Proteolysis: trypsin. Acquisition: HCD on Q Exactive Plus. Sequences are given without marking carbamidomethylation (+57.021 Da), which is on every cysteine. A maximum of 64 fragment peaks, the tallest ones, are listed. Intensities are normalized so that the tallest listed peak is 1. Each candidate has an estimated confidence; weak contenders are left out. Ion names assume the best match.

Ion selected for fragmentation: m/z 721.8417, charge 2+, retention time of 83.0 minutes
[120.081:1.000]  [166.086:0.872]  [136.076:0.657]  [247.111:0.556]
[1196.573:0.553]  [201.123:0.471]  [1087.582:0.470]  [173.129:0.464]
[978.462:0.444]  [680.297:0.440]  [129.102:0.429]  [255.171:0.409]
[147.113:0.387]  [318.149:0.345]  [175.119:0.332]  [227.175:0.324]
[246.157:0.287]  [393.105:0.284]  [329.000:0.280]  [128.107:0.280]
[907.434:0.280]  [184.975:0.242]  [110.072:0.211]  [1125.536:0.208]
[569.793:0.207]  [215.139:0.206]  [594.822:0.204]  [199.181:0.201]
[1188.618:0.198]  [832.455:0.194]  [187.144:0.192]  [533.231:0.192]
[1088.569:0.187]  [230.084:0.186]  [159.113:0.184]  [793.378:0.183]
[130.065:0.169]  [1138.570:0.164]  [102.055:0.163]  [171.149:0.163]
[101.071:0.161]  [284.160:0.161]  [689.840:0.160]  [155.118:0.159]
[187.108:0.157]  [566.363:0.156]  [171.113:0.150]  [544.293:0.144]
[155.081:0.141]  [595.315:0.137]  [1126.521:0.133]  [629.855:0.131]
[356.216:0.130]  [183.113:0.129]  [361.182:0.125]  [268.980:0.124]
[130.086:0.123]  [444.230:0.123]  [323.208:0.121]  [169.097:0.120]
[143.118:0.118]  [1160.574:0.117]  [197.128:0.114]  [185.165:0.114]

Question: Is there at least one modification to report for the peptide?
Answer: Yes, it bears oxidation on M2.

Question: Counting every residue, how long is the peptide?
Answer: Its length is 13 residues.

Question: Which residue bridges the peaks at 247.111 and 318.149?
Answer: The residue matching the gap of 71.038 is alanine (A), residue mass 71.037.

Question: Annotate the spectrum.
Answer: imm(F) 120.081, y1 175.119, b2-CH4SO 183.113, y2 246.157, b2 247.111, b3 318.149, y3 361.182, y5 533.231, y6 680.297, precursor-CH4SO++ 689.840, y7 793.378, y8 907.434, y9 978.462, y10 1125.536, y11 1196.573

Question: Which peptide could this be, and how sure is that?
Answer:
- VM(ox)AFANLFGDDAR 0.99

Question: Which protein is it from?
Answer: Small ribosomal subunit protein uS5m (WBGene00280344, A0A2A6C177, Pristionchus pacificus), residues 252 to 264.